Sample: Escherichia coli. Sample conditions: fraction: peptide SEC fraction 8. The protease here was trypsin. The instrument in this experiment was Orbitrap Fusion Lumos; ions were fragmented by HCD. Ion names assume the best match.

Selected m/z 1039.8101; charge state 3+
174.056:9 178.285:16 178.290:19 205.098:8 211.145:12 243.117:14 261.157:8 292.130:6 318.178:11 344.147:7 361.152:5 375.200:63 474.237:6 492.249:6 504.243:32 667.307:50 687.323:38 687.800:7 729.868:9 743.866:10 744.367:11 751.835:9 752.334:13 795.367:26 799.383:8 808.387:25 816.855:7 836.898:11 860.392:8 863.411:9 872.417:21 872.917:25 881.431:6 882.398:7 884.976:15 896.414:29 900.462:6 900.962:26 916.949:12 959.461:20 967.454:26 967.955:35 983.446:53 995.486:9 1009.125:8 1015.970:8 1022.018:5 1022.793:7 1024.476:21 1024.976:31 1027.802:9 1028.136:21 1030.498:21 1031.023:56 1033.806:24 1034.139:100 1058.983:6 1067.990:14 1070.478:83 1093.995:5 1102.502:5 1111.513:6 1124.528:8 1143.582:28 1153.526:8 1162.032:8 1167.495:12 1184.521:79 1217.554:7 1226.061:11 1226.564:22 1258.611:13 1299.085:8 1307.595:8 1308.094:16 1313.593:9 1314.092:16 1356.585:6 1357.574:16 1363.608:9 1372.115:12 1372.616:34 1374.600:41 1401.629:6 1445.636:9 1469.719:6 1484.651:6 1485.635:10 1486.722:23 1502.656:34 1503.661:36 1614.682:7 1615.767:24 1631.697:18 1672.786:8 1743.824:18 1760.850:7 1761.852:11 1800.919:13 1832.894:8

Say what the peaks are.
261.157 is y2 +NK, 318.178 is y3 +G, 375.200 is y4 +G, 504.243 is y5 +E, 667.307 is y6 +Y, 795.367 is y7 +Q, 896.414 is y8 +T, 983.446 is y9 +S, 1070.478 is y10 +S, 1184.521 is y11 +N, 1374.600 is y12 +W(kyn), 687.800 is y12++, 1445.636 is y13 +A, 1502.656 is y14 +G, 751.835 is y14++, 1631.697 is y15 +E, 1313.593 is y25++, 205.098 is b2 +FG, 292.130 is b3 +S, 492.249 is b5 +SI, 860.392 is b9, 959.461 is b10 +V, 1030.498 is b11 +A, 1143.582 is b12 +I, 1258.611 is b13 +D, 687.323 is b14++ +D, 1486.722 is b15 +I, 743.866 is b15++, 1615.767 is b16 +E, 808.387 is b16++, 1672.786 is b17 +G, 836.898 is b17++, 1743.824 is b18 +A, 872.417 is b18++, 967.454 is b19++ +W(kyn), 1024.476 is b20++ +N, 1067.990 is b21++ +S, 1111.513 is b22++ +S, 1162.032 is b23++ +T, 1226.061 is b24++ +Q, 1307.595 is b25++ +Y, 1372.115 is b26++ +E, 1167.495 is y11-NH3, 1356.585 is y12-H2O, 1357.574 is y12-NH3, 1484.651 is y14-H2O, 1485.635 is y14-NH3, 1614.682 is y15-NH3, 361.152 is b4-H2O, 474.237 is b5-H2O, 799.383 is b16-H2O++, 863.411 is b18-H2O++, 1015.970 is b20-NH3++, 1058.983 is b21-H2O++, 1102.502 is b22-H2O++, 1153.526 is b23-NH3++, 1217.554 is b24-NH3++, 1299.085 is b25-NH3++, 1363.608 is b26-NH3++, 1033.806 is precursor-H2O+++, 1034.139 is precursor-NH3+++, 344.147 is int(IDD), 744.367 is b15++ iso1, 752.334 is y14++ iso1, 872.917 is b18++ iso1, 967.955 is b19++ iso1, 1024.976 is b20++ iso1, 1226.564 is b24++ iso1, 1308.094 is b25++ iso1, 1314.092 is y25++ iso1, 1372.616 is b26++ iso1, 1503.661 is y14 iso1

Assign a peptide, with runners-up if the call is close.
FGSSISGSHVAIDDIEGAW(kyn)NSSTQYEGGNK [good]

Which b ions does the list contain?
b2, b3, b5, b9, b10, b11, b12, b13, b14, b15, b16, b17, b18, b19, b20, b21, b22, b23, b24, b25 and b26.